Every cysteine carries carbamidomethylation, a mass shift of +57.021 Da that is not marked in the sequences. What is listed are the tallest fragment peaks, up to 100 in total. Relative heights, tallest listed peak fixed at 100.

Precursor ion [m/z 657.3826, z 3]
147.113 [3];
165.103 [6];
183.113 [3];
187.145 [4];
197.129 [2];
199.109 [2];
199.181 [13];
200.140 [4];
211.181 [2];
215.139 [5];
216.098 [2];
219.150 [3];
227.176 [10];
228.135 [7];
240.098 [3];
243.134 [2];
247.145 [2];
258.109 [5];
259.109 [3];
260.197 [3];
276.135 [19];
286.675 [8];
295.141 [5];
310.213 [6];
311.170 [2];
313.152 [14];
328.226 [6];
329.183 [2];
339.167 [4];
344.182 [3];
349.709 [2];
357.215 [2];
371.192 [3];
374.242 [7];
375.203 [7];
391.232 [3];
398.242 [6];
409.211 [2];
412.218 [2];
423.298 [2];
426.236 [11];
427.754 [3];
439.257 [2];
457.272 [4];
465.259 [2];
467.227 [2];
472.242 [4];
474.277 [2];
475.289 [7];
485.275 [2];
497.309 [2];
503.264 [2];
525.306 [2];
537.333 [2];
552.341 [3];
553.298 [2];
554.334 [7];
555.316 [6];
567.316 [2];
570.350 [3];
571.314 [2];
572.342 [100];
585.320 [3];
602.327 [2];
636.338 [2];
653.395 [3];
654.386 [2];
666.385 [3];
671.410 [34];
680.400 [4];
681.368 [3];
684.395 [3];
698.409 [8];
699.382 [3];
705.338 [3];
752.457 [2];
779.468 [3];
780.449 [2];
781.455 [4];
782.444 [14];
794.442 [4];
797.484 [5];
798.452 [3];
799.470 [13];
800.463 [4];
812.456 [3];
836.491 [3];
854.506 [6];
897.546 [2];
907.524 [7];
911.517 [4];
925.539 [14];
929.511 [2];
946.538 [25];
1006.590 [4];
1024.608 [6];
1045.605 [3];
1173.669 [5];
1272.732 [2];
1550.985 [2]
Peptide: LLTLEQVGAVFQVPTNLK, probability 99%
PTMs: none
Chemical formula: C91H152N22O26
Theoretical neutral mass: 1969.1248 Da
Error: +0.6 ppm
Bonds covered: 15 of 17
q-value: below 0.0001
Protein: Translin (FUG_LOCUS34944, A0A2H3FFC1)
Organism: Gibberella zeae
Observed mass: 1969.126 Da
Fragment ions: 147.113 (y1), 187.145 (int. LT-28), 197.129 (int. VP), 199.109 (int. PT), 199.181 (a2), 200.140 (int. QV-28), 215.139 (int. LT), 216.098 (int. TN), 219.150 (int. VF-28), 227.176 (b2), 228.135 (int. QV), 240.098 (int. EQ-18), 243.134 (int. LE), 247.145 (int. VF), 258.109 (int. EQ), 260.197 (y2), 276.135 (int. FQ), 286.675 (y5(2+)), 295.141 (int. PTN-18), 310.213 (b3-18), 311.170 (int. TNL-18), 313.152 (int. PTN), 328.226 (b3), 329.183 (int. TNL), 344.182 (int. TLE), 357.215 (y3-17), 371.192 (int. LEQ), 374.242 (y3), 375.203 (int. VFQ), 391.232 (y7-18(2+)), 412.218 (int. VPTN), 423.298 (b4-18), 426.236 (int. QVPT), 457.272 (y4-18), 465.259 (y8-17(2+)), 472.242 (int. TLEQ), 475.289 (y4), 552.341 (b5-18), 554.334 (y5-18), 555.316 (y5-17), 570.350 (b5), 572.342 (y5), 653.395 (y6-18), 654.386 (y6-17), 671.410 (y6), 680.400 (b6-18), 698.409 (b6), 779.468 (b7-18), 780.449 (b7-17), 781.455 (y7-18), 782.444 (y7-17), 797.484 (b7), 799.470 (y7), 836.491 (b8-18), 854.506 (b8), 897.546 (a9), 907.524 (b9-18), 925.539 (b9), 929.511 (y8-17), 946.538 (y8), 1006.590 (b10-18), 1024.608 (b10), 1045.605 (y9), 1173.669 (y11), 1272.732 (y12)

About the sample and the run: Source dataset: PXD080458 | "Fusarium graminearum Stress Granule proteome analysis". The sample under study is from Fusarium graminearum. Sample details: extract: stress granule-enriched fraction. For digestion, trypsin was used. The spectra were recorded on Q Exactive.